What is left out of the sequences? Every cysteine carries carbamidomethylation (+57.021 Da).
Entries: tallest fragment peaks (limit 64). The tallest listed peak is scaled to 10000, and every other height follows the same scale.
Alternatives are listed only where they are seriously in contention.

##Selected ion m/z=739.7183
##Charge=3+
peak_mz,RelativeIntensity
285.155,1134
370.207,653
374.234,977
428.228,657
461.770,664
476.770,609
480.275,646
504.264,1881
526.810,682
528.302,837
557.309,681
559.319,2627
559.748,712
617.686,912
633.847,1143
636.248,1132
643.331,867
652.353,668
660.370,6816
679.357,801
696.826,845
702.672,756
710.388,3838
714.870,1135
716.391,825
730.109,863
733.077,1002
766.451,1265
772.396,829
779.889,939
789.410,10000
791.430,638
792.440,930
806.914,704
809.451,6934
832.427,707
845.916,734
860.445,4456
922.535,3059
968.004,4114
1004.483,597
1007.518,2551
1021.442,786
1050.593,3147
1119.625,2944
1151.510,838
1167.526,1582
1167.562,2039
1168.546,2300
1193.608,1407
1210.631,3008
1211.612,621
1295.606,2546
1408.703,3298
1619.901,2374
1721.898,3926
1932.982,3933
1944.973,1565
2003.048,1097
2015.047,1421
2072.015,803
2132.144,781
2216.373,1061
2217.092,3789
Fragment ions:
374.234,y3+ +VQK
559.319,y5+ +GQ
660.370,y6+ +T
789.410,y7+ +E
860.445,y8+ +A
1007.518,y9+ +F
504.264,y9++
1167.562,y10+ +C
1295.606,y11+ +Q
1408.703,y12+ +I
1721.898,y14+ +K[+86.0368]V
1932.982,y16+ +PN
285.155,b3+ +ANV
710.388,b6+ +PNK[+86.0368]
809.451,b7+ +V
922.535,b8+ +I
461.770,b8++
1050.593,b9+ +Q
1210.631,b10+ +C
679.357,b11++ +F
714.870,b12++ +A
643.331,y6-NH3+
772.396,y7-NH3+
2015.047,y17-NH3+
791.430,b7-H2O+
792.440,b7-NH3+
1193.608,b10-NH3+
766.451,PNK[+86.0368]VIQ internal
Best match: ANVPNK[+86.0368]VIQCFAETGQVQK
Assignment confidence: 0.75
Other possibilities: other, probability 0.25

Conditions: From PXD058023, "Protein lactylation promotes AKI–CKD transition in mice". Organism of origin: Mus musculus. The sample: material: kidney. Proteolysis: trypsin. Data were collected on timsTOF Pro. Fragments with a clear isotope pattern were recalculated as singly charged ions.